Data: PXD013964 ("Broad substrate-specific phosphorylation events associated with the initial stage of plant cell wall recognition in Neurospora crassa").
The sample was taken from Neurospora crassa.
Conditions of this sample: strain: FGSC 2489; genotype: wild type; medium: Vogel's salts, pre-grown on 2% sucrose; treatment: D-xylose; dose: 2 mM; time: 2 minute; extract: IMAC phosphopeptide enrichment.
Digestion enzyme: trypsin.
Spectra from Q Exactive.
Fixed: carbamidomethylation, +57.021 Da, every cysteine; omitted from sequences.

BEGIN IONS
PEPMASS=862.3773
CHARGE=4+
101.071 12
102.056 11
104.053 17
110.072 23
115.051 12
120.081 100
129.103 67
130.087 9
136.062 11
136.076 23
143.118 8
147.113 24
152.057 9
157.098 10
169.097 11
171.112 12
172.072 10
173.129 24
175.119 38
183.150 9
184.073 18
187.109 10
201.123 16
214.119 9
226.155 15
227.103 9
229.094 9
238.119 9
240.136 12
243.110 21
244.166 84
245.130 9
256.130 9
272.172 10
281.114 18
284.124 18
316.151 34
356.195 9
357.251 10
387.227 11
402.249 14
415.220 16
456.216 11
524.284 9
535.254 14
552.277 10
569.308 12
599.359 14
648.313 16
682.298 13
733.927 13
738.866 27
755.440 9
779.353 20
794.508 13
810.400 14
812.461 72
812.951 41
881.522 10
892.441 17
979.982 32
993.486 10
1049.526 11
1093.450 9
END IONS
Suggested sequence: AGMDGLHKPEDDLMET(+79.97)DEEGGGGGGVGGVNQIPK, 60% or something unlisted, 40%
Observed mass: 3445.480 Da
Annotation: 147.113 y1; 244.166 y2; 357.251 y3; 599.359 y5; 755.440 y7; 812.461 y8; 682.298 b7; 810.400 b8; 129.103 y1-H2O; 130.087 y1-NH3; 226.155 y2-H2O; 101.071 a2; 172.072 int(GGG); 214.119 int(GGV); 229.094 int(GGGG); 356.195 int(NQI); 102.056 imm E; 104.053 imm M; 110.072 imm H